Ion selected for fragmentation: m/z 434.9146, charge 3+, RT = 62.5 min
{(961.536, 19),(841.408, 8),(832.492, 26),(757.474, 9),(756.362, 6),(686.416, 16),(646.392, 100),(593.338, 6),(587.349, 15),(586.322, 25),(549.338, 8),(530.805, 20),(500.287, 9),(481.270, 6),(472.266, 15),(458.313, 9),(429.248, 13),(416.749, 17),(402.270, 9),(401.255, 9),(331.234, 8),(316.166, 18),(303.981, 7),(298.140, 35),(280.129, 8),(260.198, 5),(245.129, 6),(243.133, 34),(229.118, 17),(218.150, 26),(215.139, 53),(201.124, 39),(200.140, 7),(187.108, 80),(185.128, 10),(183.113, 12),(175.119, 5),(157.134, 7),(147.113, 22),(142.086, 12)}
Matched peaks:
147.113,y1
218.150,y2
331.234,y3
402.270,y4
549.338,y5
646.392,y6
832.492,y7
416.749,y7^2
961.536,y8
481.270,y8^2
530.805,y9^2
243.133,b2
200.140,y2-18
201.124,y2-17
472.266,y8-18^2
586.322,y10-18^2
215.139,a2
157.134,int(AI-28)
185.128,int(AI)
229.118,int(EV)
245.129,int(PF)
316.166,int(PFA)
429.248,int(PFAI)
500.287,int(PFAIA)
Peptide call: IEVEK(+58.01)PFAIAK
Reliability: moderate
Measured neutral mass: 1301.722 Da

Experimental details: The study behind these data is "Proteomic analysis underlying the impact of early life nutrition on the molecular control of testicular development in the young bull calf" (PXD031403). Source species: Bos taurus. Conditions of this sample: material: testes parenchyma. The digestion used trypsin. Peptides were fragmented with HCD and the spectra were recorded on Q Exactive.